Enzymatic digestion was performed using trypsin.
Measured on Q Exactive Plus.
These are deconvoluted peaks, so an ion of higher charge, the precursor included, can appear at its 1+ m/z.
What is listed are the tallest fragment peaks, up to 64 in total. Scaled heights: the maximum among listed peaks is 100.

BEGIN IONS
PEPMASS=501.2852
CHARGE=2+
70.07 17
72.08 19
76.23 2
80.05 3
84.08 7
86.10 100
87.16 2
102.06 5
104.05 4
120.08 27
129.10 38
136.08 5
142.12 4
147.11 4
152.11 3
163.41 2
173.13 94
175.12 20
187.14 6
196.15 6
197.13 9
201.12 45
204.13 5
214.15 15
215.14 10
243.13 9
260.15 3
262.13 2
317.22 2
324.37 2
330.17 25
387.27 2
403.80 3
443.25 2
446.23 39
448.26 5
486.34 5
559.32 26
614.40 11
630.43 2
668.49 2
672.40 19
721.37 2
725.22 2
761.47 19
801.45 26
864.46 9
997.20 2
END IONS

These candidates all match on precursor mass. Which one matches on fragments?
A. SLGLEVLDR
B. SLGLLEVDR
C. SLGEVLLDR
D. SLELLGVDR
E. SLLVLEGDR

Choose D, SLELLGVDR.

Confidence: 0.99
Matched peaks:
Imm-V	72.08
Imm-L/I	86.10
Imm-E	102.06
a2+	173.13
y1+	175.12
b2+	201.12
internal LE-CO	215.14
internal LE	243.13
b3+	330.17
b4+	443.25
y4+	446.23
y5+	559.32
y6+	672.40
y7+	801.45